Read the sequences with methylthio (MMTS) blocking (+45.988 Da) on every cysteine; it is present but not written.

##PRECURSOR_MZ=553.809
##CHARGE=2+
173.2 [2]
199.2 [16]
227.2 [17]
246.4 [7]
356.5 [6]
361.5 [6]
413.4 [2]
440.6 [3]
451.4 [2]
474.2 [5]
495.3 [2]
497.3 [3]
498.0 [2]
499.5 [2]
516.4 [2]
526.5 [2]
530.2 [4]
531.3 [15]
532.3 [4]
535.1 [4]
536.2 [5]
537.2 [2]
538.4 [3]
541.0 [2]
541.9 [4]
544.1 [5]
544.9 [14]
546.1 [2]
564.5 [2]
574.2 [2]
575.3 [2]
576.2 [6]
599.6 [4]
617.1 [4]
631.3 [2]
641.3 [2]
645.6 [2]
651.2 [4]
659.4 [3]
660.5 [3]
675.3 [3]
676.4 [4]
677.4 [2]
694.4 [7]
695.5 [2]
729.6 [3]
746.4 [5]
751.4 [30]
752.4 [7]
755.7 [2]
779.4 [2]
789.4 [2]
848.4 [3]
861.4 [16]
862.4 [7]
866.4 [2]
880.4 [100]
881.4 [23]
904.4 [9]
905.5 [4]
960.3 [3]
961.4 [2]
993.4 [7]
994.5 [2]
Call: ILEGYGIDVK
Posterior probability: 0.99
Modified residues: none | Monoisotopic mass: 1105.6019 Da | Cleavages seen: 8 of 9 | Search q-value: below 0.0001 | Precursor neutral mass: 1105.603 Da
Matched peaks: 199.2 [a2] | 227.2 [b2] | 246.4 [y2] | 413.4 [b4] | 474.2 [y4] | 531.3 [y5] | 532.3 [y5 M+1] | 544.9 [parent-H2O^2] | 576.2 [b5] | 676.4 [y6-H2O] | 694.4 [y6] | 695.5 [y6 M+1] | 746.4 [b7] | 751.4 [y7] | 752.4 [y7 M+1] | 861.4 [b8] | 880.4 [y8] | 881.4 [y8 M+1] | 993.4 [y9] | 994.5 [y9 M+1]

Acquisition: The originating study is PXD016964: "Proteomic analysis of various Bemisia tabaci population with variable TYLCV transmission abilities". The sample comes from Bemisia tabaci. Conditions of this sample: material: whole adult insects; medium: cotton seedlings. Proteins were subjected to digestion with trypsin. Data were collected on LTQ Orbitrap Velos. Low-resolution MS/MS; allow 0.5 m/z on fragment masses.